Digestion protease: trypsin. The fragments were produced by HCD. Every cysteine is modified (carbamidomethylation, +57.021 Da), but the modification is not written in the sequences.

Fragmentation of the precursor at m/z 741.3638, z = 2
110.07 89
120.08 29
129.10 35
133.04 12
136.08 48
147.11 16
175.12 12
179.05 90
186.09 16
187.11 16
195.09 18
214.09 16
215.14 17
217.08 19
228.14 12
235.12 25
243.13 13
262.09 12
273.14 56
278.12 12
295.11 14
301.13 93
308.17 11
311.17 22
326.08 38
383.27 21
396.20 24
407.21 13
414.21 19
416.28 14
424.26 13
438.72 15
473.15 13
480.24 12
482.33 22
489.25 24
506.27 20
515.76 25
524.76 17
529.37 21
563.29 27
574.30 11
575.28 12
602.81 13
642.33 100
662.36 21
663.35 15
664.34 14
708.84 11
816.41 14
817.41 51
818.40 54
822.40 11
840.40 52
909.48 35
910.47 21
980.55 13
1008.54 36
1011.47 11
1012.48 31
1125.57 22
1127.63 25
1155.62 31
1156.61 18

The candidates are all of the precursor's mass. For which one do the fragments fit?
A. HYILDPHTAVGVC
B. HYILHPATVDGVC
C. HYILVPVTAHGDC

Option A, HYILDPHTAVGVC. Count the b and y ions that match: 11 for A, 6 for B and 3 for C.

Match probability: 99%
Interpreted peaks: 110.07 [immonium H], 133.04 [immonium C(cam)], 136.08 [immonium Y], 179.05 [y1], 228.14 [internal-AVG], 235.12 [internal-PH], 273.14 [a2], 278.12 [y2], 301.13 [b2], 396.20 [b3-H2O], 407.21 [internal-PHTA], 414.21 [b3], 438.72 [b7 2+], 480.24 [b8-H2O 2+], 489.25 [b8 2+], 515.76 [b9-H2O 2+], 524.76 [b9 2+], 563.29 [internal-PHTAVG], 574.30 [b10 2+], 602.81 [b11 2+], 642.33 [b5], 822.40 [y8-H2O], 840.40 [y8]